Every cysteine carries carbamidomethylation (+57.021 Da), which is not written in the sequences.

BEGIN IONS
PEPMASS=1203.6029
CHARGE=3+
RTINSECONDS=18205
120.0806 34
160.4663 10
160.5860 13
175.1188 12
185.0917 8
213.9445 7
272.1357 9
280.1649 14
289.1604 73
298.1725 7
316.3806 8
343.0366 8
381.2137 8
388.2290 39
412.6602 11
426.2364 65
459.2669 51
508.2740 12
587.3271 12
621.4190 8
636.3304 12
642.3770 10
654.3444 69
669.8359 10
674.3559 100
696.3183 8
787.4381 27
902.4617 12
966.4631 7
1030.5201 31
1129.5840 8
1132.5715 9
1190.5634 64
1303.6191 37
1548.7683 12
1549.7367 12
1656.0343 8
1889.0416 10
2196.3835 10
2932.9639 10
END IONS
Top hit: VEPSLQPEASLSLNTIFSFGSTLCQDISQAVNR
Probability correct: 0.90
Other contenders: none in contention
Modified residues: only the fixed ones; Chemical formula: C156H250N42O54S; Calculated mass: 3607.7828 Da; Precursor error: +1.1 ppm; Backbone bonds with an ion: 12 of 32; Order not fixed by the main ion series: V1-Q6, P7-T22
Identified fragments:
y1: 175.1188
y2: 289.1604
y3: 388.2290
y4: 459.2669
y5: 587.3271
y6: 674.3559
y7: 787.4381
y8: 902.4617
y9: 1030.5201
y10: 1190.5634
y11: 1303.6191
b6: 654.3444
y2-NH3: 272.1357
b5-H2O: 508.2740
b6-H2O: 636.3304
a3: 298.1725
int(PS): 185.0917
int(PSLQ): 426.2364
imm F: 120.0806

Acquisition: The sample comes from Homo sapiens. Sample conditions: material: ejaculated spermatozoa. Digestion was done with trypsin. Fragment ions were generated by HCD.